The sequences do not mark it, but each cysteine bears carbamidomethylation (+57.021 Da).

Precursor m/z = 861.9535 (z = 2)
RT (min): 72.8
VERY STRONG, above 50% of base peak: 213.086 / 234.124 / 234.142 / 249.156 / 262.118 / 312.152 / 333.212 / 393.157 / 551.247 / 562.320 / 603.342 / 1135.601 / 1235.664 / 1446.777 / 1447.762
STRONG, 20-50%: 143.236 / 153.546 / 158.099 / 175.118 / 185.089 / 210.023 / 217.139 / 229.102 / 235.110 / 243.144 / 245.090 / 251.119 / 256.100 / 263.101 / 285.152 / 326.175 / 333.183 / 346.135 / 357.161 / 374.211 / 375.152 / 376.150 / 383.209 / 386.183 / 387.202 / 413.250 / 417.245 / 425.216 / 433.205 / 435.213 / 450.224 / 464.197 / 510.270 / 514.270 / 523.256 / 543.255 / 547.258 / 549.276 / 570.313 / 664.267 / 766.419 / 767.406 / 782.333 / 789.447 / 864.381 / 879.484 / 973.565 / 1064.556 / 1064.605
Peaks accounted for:
175.118	y1
417.245	y3
603.342	y5
766.419	y6
879.484	y7
1064.556	y9
1135.601	y10
1446.777	y13
374.211	b3
249.156	a2
Rank 1: YIPDVANAIYSVLER (prob. 99%)
Mods: none | Mass error: -3.7 ppm | Intensity explained: 18% | Backbone bonds with an ion: 9 of 14 | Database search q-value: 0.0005 | From protein: DNA topoisomerase 6 subunit B (TOP6B, A0A2K3E5Z0) | Order not shown by the fragments: Y1-I2, D4-V5, N7-A8, S11-V12, L13-E14

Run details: The sample material stems from Chlamydomonas reinhardtii. Sample details: strain: CC-503 cw92 mt+; material: cells; extract: nuclear proteins; medium: TAP medium; time: 24 h. The protein sample was treated with trypsin for digestion. The instrument used was maXis.